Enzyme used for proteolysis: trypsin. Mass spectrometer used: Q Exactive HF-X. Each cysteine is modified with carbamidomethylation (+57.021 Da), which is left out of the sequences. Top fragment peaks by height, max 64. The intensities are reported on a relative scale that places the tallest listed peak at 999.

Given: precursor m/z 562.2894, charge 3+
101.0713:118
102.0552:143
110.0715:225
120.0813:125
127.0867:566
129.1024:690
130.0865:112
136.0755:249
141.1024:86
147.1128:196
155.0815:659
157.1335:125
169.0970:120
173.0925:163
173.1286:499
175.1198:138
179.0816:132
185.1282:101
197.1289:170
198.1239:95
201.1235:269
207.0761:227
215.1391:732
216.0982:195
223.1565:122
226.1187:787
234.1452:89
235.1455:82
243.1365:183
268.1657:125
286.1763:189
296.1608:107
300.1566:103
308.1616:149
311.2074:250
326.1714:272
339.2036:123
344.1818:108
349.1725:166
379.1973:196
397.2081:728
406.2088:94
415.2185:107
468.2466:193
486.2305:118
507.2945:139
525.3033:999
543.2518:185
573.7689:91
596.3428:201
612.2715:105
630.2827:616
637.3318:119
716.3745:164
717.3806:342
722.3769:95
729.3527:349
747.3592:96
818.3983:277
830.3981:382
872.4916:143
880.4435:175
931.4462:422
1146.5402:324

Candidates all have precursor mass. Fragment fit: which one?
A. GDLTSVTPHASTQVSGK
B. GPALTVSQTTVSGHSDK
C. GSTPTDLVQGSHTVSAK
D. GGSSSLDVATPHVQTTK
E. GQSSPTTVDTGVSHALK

The answer is B. How many b and y ions match? 1 for A, 13 for B, 1 for C, 1 for D and 1 for E.

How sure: confident, 99%
Labelled peaks: 147.1128 = y1, 349.1725 = y3, 486.2305 = y4, 543.2518 = y5, 630.2827 = y6, 729.3527 = y7, 830.3981 = y8, 931.4462 = y9, 1146.5402 = y11, 573.7689 = y11²⁺, 155.0815 = b2, 226.1187 = b3, 339.2036 = b4, 129.1024 = y1-H2O, 130.0865 = y1-NH3, 612.2715 = y6-H2O, 127.0867 = a2, 198.1239 = a3, 311.2074 = a4, 268.1657 = int ALT-H2O, 286.1763 = int ALT, 101.0713 = Q immonium, 110.0715 = H immonium